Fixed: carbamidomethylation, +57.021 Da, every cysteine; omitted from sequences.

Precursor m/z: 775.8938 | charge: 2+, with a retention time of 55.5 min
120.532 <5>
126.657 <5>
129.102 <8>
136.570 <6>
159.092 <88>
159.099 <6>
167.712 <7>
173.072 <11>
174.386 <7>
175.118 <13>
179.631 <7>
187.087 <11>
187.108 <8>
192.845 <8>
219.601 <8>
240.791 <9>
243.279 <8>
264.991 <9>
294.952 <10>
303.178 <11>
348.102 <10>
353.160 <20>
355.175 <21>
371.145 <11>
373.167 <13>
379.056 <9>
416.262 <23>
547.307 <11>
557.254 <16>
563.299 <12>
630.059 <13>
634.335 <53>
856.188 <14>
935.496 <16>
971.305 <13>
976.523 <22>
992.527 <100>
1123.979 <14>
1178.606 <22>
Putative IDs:
1. VSWWGSTLAM(ox)LQR (confidence 0.99)
Protein's organism: Homo sapiens | Order not shown by the fragments: V1-S2, S6-L8
Annotated peaks: y1 175.118, y2 303.178, y3 416.262, y4 563.299, y5 634.335, y8 935.496, y9 992.527, y10 1178.606, b2 187.108, b3-H2O 355.175, int. WW 373.167, imm W 159.092

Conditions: The material is from Homo sapiens. Digested with trypsin. Fragmentation type: HCD.